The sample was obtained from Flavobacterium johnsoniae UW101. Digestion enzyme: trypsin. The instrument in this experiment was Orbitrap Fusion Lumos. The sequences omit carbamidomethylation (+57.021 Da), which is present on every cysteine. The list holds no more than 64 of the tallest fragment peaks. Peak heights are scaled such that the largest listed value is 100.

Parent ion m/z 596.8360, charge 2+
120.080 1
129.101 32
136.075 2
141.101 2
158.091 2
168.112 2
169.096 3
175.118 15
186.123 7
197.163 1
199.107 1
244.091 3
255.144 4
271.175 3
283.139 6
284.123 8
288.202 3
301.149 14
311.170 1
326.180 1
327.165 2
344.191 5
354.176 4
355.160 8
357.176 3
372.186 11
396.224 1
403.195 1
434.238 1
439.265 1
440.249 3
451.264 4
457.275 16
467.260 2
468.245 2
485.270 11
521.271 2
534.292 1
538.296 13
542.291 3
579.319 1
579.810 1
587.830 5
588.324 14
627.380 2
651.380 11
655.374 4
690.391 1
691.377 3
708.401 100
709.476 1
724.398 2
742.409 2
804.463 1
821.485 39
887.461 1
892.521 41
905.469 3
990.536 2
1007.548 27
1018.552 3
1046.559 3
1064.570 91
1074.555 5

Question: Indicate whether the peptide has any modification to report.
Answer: No, nothing to report.

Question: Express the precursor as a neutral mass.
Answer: Computed: 1191.657 Da. Method: (m/z − 1.00728) × 2.

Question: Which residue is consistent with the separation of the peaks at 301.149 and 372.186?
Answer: The spacing of 71.037 matches alanine (A), whose residue mass is 71.037.

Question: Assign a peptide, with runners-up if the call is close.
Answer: KGDAIGLSYLR
Assignment confidence: almost certain, 99%

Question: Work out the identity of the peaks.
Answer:
  175.12 y1
  288.20 y2
  451.26 y3
  538.30 y4
  651.38 y5
  708.40 y6
  821.49 y7
  892.52 y8
  1007.55 y9
  1064.57 y10
  186.12 b2
  301.15 b3
  372.19 b4
  485.27 b5
  542.29 b6
  655.37 b7
  742.41 b8
  905.47 b9
  1018.55 b10
  158.09 y1-NH3
  271.18 y2-NH3
  434.24 y3-NH3
  521.27 y4-NH3
  690.39 y6-H2O
  691.38 y6-NH3
  804.46 y7-NH3
  1046.56 y10-H2O
  168.11 b2-H2O
  169.10 b2-NH3
  283.14 b3-H2O
  284.12 b3-NH3
  354.18 b4-H2O
  355.16 b4-NH3
  467.26 b5-H2O
  468.25 b5-NH3
  724.40 b8-H2O
  887.46 b9-H2O
  344.19 a4
  457.28 a5
  627.38 a7
  587.83 precursor-H2O 2+
  588.32 precursor-NH3 2+
  244.09 internal-GDA
  357.18 internal-GDAI
  136.08 immonium Y

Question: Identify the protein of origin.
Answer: Candidate beta-glycosidase Glycoside hydrolase family 30 (Fjoh_1566, A5FJM4), residues 112 to 122.

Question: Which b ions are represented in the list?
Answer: b2, b3, b4, b5, b6, b7, b8, b9 and b10.

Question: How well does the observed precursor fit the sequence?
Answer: The calculated m/z is 596.8379, so the error is -3.1 ppm.